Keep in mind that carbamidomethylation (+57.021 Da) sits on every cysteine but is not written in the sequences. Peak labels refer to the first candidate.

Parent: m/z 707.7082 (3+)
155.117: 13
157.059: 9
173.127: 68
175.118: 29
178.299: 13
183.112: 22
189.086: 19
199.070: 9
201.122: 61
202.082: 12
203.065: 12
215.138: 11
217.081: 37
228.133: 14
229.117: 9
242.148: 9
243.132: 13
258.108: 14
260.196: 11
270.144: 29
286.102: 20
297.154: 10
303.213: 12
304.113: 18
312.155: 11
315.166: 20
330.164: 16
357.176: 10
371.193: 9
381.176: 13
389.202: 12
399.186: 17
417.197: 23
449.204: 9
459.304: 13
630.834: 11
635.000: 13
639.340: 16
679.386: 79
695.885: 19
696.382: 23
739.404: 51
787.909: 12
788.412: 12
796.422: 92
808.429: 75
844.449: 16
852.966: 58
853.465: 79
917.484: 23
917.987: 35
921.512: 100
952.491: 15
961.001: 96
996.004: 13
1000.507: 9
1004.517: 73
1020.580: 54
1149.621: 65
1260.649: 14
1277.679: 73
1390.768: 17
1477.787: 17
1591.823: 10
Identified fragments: y(1) +R (175.118), y(3) +KR (459.304), y(5) +GY (679.386), y(6) +E (808.429), y(7) +L (921.512), y(8) +V (1020.580), y(9) +E (1149.621), y(10) +Q (1277.679), y(10)++ (639.340), y(11) +L (1390.768), y(11)++ (695.885), y(12) +S (1477.787), y(12)++ (739.404), y(13) +N (1591.823), y(13)++ (796.422), y(14)++ +L (852.966), y(15)++ +E (917.484), y(16)++ +S (961.001), y(17)++ +S (1004.517), b(2) +LS (201.122), b(4) +SE (417.197), b(8) (844.449), y(10)-NH3 (1260.649), y(10)-NH3++ (630.834), y(13)-NH3++ (787.909), y(16)-NH3++ (952.491), y(17)-NH3++ (996.004), b(2)-H2O (183.112), b(3)-H2O (270.144), b(4)-H2O (399.186), a(2) (173.127), a(4) (389.202), SE-CO internal (189.086), SE-H2O internal (199.070), NS internal (202.082), EL-CO internal (215.138), SE internal (217.081), LN internal (228.133), EV internal (229.117), LQ internal (242.148), EL internal (243.132), QE internal (258.108), SSE-H2O internal (286.102), LNS-H2O internal (297.154), SSE internal (304.113), SEL-H2O internal (312.155), LNS internal (315.166), SEL internal (330.164), ELN internal (357.176), y(11)++ isotope (696.382), y(13)-NH3++ isotope (788.412), y(14)++ isotope (853.465), y(15)++ isotope (917.987)
Best hit: LSSELNSLQEVLEGYKRR (confidence 99%)
Formula: C91H153N27O31
Calculated mass: 2120.1226 Da
Matched intensity: 93%
Cleavages seen: 15 of 17
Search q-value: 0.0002
Precursor neutral mass: 2120.103 Da
Residues the ladder does not order: G14-Y15, K16-R17

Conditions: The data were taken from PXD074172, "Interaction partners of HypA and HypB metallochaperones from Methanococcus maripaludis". Origin (species): Methanococcus maripaludis. Recorded for this sample: material: Strep-Tactin affinity-purified protein complexes. enzyme=trypsin. MS instrument: Orbitrap Fusion Lumos.